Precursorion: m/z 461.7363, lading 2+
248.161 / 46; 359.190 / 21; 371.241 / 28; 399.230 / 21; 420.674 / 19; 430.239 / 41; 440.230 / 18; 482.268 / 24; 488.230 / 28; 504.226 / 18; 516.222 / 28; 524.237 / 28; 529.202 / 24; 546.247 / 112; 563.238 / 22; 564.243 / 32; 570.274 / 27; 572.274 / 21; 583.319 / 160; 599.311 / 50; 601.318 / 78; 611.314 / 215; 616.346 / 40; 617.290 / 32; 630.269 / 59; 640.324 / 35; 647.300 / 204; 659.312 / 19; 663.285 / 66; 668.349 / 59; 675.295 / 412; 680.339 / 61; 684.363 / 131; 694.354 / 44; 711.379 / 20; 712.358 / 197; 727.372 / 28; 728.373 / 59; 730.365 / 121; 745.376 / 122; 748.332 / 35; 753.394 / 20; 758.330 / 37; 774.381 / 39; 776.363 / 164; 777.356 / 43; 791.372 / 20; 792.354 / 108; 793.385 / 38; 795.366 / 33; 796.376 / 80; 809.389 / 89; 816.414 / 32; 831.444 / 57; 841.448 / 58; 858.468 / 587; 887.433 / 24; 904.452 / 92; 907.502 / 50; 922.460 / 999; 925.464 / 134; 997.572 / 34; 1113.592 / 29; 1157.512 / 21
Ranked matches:
* LERM[Oxidation]ETK, probability 0.90
Modifications: oxidation on M4 | Calculated monoisotopic mass: 921.4590 Da | Error: -1.0 ppm | Intensity explained: 19% | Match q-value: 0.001 | Source protein: Cytosolic acyl coenzyme A thioester hydrolase (Acot7, Q91V12) | Residues the ladder does not order: M4-E5
Fragment matches: {"y2": 248.161, "y3-H2O": 359.190, "a3": 371.241, "b3": 399.230, "y4": 524.237, "b5-CH4SO": 611.314, "y5-CH4SO": 616.346, "y5": 680.339, "b6-CH4SO": 712.358, "b6": 776.363, "y6-H2O": 791.372, "y6-NH3": 792.354, "y6": 809.389}

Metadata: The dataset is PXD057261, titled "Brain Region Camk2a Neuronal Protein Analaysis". The origin of the sample is Mus musculus. The sample: extract: BONCAT-labelled protein enrichment (DBCO beads). Proteolysis was carried out with trypsin. Instrument for these spectra: timsTOF Pro.